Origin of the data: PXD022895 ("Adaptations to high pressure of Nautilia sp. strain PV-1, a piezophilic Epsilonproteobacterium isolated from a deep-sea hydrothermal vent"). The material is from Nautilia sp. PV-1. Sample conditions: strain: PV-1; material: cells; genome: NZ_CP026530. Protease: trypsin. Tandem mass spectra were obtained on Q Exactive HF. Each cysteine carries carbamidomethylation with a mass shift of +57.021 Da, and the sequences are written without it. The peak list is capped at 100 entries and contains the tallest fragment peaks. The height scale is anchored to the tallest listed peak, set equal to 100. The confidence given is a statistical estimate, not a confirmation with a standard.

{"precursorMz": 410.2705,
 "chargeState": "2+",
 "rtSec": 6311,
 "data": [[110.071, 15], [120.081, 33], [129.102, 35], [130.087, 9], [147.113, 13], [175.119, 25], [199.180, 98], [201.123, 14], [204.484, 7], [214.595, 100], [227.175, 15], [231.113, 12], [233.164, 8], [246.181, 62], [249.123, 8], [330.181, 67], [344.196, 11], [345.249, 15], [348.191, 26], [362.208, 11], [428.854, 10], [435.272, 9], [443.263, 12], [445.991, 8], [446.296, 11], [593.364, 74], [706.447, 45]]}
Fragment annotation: {"147.11": "y1 +K", "246.18": "y2 +V", "345.25": "y3 +V", "446.30": "y4 +T", "593.36": "y5 +F", "706.45": "y6 +L", "227.18": "b2 +IL", "129.10": "y1-H2O", "130.09": "y1-NH3", "199.18": "a2", "201.12": "internal TV", "231.11": "internal FT-H2O", "249.12": "internal FT", "330.18": "internal FTV-H2O", "344.20": "internal LFT-H2O", "348.19": "internal FTV", "362.21": "internal LFT", "120.08": "imm F"}
Match: ILFTVVK
ID confidence: confident, 99%
Alternative assignments: n/a
PTMs: none; Elemental formula: C41H70N8O9; Calculated monoisotopic mass: 818.5266 Da; Error: -0.2 ppm; Share of listed intensity explained: 74%; Cleavages seen: 6 of 6; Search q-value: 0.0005; Source protein: Cytochrome D ubiquinol oxidase subunit I (NAMH_0093, B9L7C2)